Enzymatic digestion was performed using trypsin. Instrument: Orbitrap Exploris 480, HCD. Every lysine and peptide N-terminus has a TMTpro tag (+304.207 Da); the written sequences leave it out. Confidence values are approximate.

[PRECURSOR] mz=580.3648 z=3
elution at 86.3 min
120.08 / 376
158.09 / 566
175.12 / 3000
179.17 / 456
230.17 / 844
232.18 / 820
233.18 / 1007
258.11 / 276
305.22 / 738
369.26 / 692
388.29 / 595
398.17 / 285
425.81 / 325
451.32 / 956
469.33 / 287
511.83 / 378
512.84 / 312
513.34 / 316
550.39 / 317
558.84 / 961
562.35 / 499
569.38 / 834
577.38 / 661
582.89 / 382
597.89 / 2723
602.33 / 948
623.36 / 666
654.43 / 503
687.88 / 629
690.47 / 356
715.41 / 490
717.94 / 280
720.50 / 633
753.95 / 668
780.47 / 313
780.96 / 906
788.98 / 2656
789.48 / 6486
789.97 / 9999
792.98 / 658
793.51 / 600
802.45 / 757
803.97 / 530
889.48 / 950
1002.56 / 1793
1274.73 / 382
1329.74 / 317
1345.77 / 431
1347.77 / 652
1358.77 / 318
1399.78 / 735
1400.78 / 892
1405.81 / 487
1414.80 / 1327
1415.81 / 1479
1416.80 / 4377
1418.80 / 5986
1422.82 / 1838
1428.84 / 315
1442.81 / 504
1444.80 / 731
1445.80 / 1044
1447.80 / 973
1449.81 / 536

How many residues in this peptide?
Residue count: 10.

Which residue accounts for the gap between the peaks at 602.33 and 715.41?
Observed difference: 113.08. Matching residue: leucine or isoleucine (L/I). Residue mass: 113.08.

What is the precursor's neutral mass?
By the relation M = (m/z − 1.00728) × 3, M is 1738.073 Da.

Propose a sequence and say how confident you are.
KLSSIGIQER, high, 99%

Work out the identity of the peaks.
- 175.12: y1
- 602.33: y5
- 715.41: y6
- 802.45: y7
- 889.48: y8
- 1002.56: y9
- 369.26: b1++
- 425.81: b2++
- 469.33: b3++
- 512.84: b4++
- 569.38: b5++
- 597.89: b6++
- 654.43: b7++
- 158.09: y1-NH3
- 305.22: cleaved tag
- 513.34: b4++ M+1

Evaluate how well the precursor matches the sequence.
From the calculated m/z, 580.3605, an error of +7.3 ppm follows.

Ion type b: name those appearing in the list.
b1, b2, b3, b4, b5, b6 and b7.